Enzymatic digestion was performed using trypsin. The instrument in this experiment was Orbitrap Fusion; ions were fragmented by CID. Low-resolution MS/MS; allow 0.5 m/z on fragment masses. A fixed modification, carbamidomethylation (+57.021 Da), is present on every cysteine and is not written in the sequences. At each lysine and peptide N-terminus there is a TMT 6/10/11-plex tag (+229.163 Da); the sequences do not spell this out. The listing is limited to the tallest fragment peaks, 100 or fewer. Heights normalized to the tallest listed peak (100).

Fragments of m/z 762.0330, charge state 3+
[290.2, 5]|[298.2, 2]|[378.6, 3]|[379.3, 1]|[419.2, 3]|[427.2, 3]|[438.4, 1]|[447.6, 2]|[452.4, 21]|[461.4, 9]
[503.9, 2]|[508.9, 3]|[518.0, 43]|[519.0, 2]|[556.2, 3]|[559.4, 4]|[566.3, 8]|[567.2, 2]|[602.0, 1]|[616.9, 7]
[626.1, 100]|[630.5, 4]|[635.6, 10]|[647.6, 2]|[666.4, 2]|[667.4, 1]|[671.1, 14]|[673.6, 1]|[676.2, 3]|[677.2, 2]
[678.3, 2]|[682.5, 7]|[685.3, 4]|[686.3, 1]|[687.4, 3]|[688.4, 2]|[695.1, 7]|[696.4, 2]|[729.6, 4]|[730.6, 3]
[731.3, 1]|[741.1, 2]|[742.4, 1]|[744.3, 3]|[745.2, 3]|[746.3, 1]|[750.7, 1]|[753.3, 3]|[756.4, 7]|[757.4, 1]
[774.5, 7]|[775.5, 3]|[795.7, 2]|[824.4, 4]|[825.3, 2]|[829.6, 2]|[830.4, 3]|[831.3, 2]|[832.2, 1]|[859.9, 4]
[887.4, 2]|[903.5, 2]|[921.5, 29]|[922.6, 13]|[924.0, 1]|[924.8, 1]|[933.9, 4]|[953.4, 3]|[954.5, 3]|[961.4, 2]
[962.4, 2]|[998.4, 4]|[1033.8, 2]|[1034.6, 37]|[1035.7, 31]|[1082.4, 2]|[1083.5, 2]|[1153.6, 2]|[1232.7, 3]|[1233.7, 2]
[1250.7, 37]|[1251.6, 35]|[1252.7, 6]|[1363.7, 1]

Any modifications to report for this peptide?
No modifications to list.

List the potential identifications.
#1 ESLAGSFIPAEEEEFEDR	99%

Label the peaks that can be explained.
m/z 290.2: y2
m/z 419.2: y3
m/z 452.4: b7-H2O++
m/z 461.4: b7++
m/z 518.0: b8++
m/z 559.4: b3
m/z 566.3: y4
m/z 567.2: y4 13C
m/z 626.1: y10++
m/z 630.5: b4
m/z 666.4: b11++
m/z 682.5: y11++
m/z 687.4: b5
m/z 774.5: b6
m/z 775.5: b6 13C
m/z 824.4: y6
m/z 825.3: y6 13C
m/z 859.9: b14++
m/z 921.5: b7
m/z 922.6: b7 13C
m/z 953.4: y7
m/z 1034.6: b8
m/z 1035.7: b8 13C
m/z 1250.7: y10
m/z 1251.6: y10 13C

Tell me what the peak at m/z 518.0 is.
The peak at m/z 518.0 comes from b8++, that is, the first 8 residues (ESLAGSFI), charge 2+.